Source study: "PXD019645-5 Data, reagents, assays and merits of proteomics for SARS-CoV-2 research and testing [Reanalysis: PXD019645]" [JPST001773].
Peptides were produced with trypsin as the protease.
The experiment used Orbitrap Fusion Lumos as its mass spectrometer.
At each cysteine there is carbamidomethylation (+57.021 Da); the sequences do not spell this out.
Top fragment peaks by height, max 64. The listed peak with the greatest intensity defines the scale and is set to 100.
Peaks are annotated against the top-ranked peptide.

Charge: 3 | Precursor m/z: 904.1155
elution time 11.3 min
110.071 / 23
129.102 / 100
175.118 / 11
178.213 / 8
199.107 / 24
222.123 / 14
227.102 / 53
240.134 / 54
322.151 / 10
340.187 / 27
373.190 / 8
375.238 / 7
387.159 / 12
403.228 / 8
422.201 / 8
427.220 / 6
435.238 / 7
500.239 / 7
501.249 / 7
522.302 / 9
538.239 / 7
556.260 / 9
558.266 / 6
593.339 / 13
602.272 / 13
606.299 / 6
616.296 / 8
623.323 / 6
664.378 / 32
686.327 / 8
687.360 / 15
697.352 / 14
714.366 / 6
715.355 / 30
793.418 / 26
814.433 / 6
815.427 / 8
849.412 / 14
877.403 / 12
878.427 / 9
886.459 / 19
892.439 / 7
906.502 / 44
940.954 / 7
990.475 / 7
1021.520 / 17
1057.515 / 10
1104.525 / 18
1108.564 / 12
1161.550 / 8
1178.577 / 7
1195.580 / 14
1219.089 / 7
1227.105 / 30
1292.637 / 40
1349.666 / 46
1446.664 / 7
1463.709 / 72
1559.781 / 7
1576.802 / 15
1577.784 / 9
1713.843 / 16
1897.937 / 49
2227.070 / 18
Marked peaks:
175.118  y1+
375.238  y3+
522.302  y4+
593.339  y5+
664.378  y6+
793.418  y7+
906.502  y8+
1021.520  y9+
1108.564  y10+
1195.580  y11+
1292.637  y12+
1349.666  y13+
1463.709  y14+
1576.802  y15+
1713.843  y16+
1897.937  y18+
1057.515  y20++
2227.070  y21+
1178.577  y22++
1227.105  y23++
1446.664  y14-NH3+
1559.781  y15-NH3+
940.954  y18-NH3++
240.134  b2-H2O+
892.439  b8-H2O+
199.107  internal PE-CO
227.102  internal PE
322.151  internal PSH
340.187  internal PEL
427.220  internal PELS
556.260  internal PELSE
606.299  internal PSHLNG
110.071  Imm-H
Suggested sequence: EKPELSEPSHLNGPSSDLEAAFLSR, near certain, 99%
PTMs: none
Monoisotopic mass: 2709.3246 Da
Precursor error: +0.0 ppm
Matched intensity: 64%
Bonds covered: 20 of 24
Measured neutral mass: 2709.325 Da
Order not shown by the fragments: E1-K2, S6-E7, P8-S9, L23-S24